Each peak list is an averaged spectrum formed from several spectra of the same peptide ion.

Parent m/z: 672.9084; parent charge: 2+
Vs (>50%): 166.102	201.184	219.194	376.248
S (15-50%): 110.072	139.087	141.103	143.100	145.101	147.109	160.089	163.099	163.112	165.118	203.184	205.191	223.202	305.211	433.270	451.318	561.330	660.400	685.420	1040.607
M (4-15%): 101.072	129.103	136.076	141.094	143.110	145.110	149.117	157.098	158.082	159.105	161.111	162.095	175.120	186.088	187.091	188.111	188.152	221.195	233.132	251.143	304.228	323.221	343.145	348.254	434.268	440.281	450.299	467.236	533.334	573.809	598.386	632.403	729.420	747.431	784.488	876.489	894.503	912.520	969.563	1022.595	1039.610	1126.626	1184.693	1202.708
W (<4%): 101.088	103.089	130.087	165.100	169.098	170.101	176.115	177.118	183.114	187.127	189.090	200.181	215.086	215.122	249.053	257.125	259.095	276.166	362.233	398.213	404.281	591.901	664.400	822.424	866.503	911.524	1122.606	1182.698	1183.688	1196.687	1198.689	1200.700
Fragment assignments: 451.318 y1, 598.386 y2, 685.420 y3, 784.488 y4, 969.563 y6, 376.248 b1, 433.270 b2, 561.330 b3, 660.400 b4, 747.431 b5, 894.503 b6, 729.420 b5-H2O, 876.489 b6-H2O, 348.254 a1, 533.334 a3, 632.403 a4, 866.503 a6, 664.400 p-NH3++, 101.072 immonium Q, 305.211 cleaved tag, 434.268 b2 13C
First choice: (+304.21)-AGQVSFK(+304.21)
P(correct): 0.99
Theoretical neutral mass: 1343.8023 Da
Matched intensity: 25%
Cleavages seen: 6 of 6
Source protein: Glucosamine-6-phosphate deaminase (nagB, P0A759)
Position in protein: 58-64
Order not shown by the fragments: none

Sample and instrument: The sample was prepared from Escherichia coli. These are HCD spectra.